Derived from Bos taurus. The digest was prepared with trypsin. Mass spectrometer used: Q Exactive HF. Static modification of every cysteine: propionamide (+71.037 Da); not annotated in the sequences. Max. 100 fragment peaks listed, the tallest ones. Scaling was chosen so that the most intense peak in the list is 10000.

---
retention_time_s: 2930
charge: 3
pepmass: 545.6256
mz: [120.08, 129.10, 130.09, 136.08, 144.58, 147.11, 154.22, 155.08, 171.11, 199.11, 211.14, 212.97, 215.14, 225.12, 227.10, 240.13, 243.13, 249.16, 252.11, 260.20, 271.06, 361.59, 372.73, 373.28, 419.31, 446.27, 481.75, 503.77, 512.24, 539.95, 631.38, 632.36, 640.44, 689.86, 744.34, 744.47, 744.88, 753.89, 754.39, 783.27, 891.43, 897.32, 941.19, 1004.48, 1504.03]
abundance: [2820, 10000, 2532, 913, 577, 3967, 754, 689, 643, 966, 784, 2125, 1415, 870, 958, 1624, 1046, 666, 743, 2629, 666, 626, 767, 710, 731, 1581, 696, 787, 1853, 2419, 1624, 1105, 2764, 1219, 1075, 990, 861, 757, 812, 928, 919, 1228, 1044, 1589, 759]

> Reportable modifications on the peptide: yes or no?
No, there is none to report.

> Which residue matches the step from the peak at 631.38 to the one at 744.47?
The interval measures 113.09 and matches leucine or isoleucine (L/I), residue mass 113.08.

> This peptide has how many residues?
Residues: 13.

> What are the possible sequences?
KELEEDFIKNELK
ID confidence: very high, 99%
Could also be: none close

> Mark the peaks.
y1	147.11
y2	260.20
y5	631.38
y6	744.47
y6^2	372.73
y7^2	446.27
y8^2	503.77
y12^2	753.89
b6	744.34
b8	1004.48
b12^2	744.88
y1-H2O	129.10
y1-NH3	130.09
b2-H2O	240.13
parent-NH3^3	539.95
immonium F	120.08
y12^2 13C	754.39

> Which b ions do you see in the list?
b6, b8 and b12.

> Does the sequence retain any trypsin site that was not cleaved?
It contains 2, located after K1 and K9.